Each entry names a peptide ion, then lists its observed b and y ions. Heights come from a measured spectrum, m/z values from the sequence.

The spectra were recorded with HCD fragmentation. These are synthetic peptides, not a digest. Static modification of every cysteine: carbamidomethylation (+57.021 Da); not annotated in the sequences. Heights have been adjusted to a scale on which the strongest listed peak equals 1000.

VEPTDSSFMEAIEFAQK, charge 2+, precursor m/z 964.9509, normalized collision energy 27
147.113/62 = y1
229.118/74 = b2
275.171/62 = y2
346.208/62 = y3
493.277/148 = y4
622.320/185 = y5
629.278/25 = b6
716.310/12 = b7
735.404/49 = y6
806.441/86 = y7
850.895/1000 = y15^2
915.417/25 = y16^2
935.483/111 = y8
1066.524/123 = y9
1213.592/111 = y10
1300.624/74 = y11
1387.656/74 = y12
1502.683/74 = y13
1603.731/37 = y14
1700.784/74 = y15

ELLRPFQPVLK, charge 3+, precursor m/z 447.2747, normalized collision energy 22
147.113/50 = y1
228.663/140 = y4^2
243.134/30 = b2
260.197/140 = y2
356.218/40 = b3
359.265/30 = y3
414.753/140 = y7^2
442.753/10 = b7^2
456.318/1000 = y4
492.803/490 = y8^2
549.345/530 = y9^2
584.377/60 = y5
605.887/40 = y10^2
731.445/30 = y6
828.498/100 = y7

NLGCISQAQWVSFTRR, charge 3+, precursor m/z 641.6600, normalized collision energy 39
175.119/650 = y1
228.134/390 = b2
285.156/100 = b3
432.268/40 = y3
476.262/40 = y7^2
540.291/50 = y8^2
575.809/110 = y9^2
639.839/120 = y10^2
666.368/100 = y5
683.355/510 = y11^2
739.897/290 = y12^2
765.437/60 = y6
819.912/240 = y13^2
848.423/1000 = y14^2
951.516/80 = y7
1079.574/50 = y8
1150.612/40 = y9

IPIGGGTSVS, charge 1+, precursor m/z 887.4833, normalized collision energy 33
211.144/990 = b2
324.228/180 = b3
381.250/360 = b4
438.271/150 = b5
495.293/300 = b6
564.262/290 = y7
596.340/260 = b7
677.346/110 = y8
683.372/360 = b8
774.399/1000 = y9
782.441/340 = b9

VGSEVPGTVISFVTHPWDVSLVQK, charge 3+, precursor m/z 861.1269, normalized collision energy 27
157.097/10 = b2
244.129/20 = b3
275.171/20 = y2
373.172/230 = b4
374.240/20 = y3
472.240/130 = b5
574.356/10 = y5
673.424/20 = y6
821.933/10 = y14^2
878.475/30 = y15^2
928.009/20 = y16^2
978.533/10 = y17^2
1007.044/40 = y18^2
1055.570/1000 = y19^2
1071.583/70 = y9
1105.104/50 = y20^2
1208.642/20 = y10
1241.652/10 = y23^2
1309.690/20 = y11
1642.859/10 = y14

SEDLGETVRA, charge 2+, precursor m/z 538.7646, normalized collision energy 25
217.082/460 = b2
246.156/70 = y2
332.109/730 = b3
345.224/50 = y3
430.727/30 = y8^2
445.193/130 = b4
446.272/200 = y4
494.241/50 = b9^2
495.249/10 = y9^2
502.214/50 = b5
575.315/150 = y5
631.257/30 = b6
632.336/1000 = y6
745.420/250 = y7
860.447/650 = y8